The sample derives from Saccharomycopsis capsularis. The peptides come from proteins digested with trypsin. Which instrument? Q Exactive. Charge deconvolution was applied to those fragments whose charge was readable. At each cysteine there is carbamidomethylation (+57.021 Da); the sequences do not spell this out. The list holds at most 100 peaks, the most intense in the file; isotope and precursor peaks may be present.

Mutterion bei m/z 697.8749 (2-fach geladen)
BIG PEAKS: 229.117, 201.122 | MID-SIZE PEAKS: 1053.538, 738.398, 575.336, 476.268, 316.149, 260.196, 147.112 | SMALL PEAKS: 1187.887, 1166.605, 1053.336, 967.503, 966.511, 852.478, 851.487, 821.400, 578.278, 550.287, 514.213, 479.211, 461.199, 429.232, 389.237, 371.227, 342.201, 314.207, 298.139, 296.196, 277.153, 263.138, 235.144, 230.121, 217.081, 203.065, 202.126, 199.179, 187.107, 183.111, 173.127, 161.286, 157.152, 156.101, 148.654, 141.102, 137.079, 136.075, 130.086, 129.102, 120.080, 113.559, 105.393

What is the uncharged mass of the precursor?
That works out to 1393.735 Da: (m/z − 1.00728) × 2.

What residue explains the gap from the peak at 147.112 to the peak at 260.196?
The gap amounts to 113.084; the matching residue is leucine or isoleucine (L/I) at residue mass 113.084.

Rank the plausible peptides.
N[Deamidated]LISDLYVSELK [near certain, 98%]

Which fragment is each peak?
ion	m/z
y1-H2O	129.102
y1-NH3	130.086
Imm-Y	136.075
Imm-Y 13C	137.079
y1	147.112
internal-VS	187.107
a2	201.122
a2 13C	202.126
internal-SD	203.065
internal-SE	217.081
b2	229.117
b2 13C	230.121
internal-YV-CO	235.144
y2	260.196
internal-YV	263.138
internal-LY	277.153
internal-ISD-H2O	298.139
a3	314.207
internal-ISD	316.149
b3	342.201
y3-H2O	371.227
y3	389.237
b4	429.232
y4	476.268
internal-SDLY	479.211
y5	575.336
y6	738.398
y7	851.487
y8	966.511
y9	1053.538

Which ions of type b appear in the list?
b2, b3 and b4.

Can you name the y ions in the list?
y1, y2, y3, y4, y5, y6, y7, y8 and y9.